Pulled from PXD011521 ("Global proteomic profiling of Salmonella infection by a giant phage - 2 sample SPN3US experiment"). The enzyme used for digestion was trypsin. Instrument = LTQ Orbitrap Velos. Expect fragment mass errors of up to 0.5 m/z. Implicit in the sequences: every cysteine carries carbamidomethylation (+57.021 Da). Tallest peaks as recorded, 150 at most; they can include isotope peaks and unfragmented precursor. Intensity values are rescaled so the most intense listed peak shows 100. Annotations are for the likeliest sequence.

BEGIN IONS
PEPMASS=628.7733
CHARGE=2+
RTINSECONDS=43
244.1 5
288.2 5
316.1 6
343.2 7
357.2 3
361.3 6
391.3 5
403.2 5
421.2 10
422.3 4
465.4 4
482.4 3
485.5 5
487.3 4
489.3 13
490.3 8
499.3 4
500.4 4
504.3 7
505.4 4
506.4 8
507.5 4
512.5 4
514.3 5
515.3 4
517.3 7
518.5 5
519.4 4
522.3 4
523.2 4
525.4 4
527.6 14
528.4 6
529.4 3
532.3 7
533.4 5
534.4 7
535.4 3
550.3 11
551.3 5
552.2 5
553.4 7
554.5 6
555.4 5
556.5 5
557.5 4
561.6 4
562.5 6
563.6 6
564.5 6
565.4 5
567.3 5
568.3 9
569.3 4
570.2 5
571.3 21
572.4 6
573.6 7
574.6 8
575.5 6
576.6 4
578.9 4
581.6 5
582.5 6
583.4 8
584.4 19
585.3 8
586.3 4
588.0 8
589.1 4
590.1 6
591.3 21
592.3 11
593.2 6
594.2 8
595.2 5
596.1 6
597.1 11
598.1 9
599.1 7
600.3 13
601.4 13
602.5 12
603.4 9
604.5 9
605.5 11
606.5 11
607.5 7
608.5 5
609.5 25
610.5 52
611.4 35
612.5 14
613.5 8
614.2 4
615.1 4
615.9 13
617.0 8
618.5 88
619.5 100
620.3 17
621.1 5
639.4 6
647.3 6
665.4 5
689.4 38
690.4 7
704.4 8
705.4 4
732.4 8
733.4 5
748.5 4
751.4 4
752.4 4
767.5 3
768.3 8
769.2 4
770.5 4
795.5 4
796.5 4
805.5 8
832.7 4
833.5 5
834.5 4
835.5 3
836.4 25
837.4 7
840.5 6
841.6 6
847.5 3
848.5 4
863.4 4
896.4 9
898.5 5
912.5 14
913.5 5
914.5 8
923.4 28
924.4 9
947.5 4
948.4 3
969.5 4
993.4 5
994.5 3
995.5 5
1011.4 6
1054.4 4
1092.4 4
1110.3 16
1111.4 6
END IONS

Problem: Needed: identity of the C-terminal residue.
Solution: Residue: lysine (K).

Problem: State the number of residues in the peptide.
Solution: It contains 11 residues.

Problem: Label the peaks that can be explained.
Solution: y_3 +DVK = 361.3 | y_4 +Q = 489.3 | y_5 +E = 618.5 | y_6 +A = 689.4 | y_7 +F = 836.4 | y_8 +S = 923.4 | y_10++ +SM = 571.3 | b_4 = 421.2 | b_5 +F = 568.3 | b_7 +AE = 768.3 | b_8 +Q = 896.4 | b_9 +D = 1011.4 | y_3-H2O = 343.2 | y_5-H2O = 600.3 | b_3-H2O = 316.1 | b_4-H2O = 403.2 | b_5-H2O = 550.3 | prec-H2O++ = 619.5 | b_4 isotope = 422.3 | b_5-H2O isotope = 551.3 | b_5 isotope = 569.3 | y_6 isotope = 690.4 | b_7 isotope = 769.2 | y_7 isotope = 837.4 | y_8 isotope = 924.4

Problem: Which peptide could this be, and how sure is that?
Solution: DSMSFAEQDVK
Confidence: 99%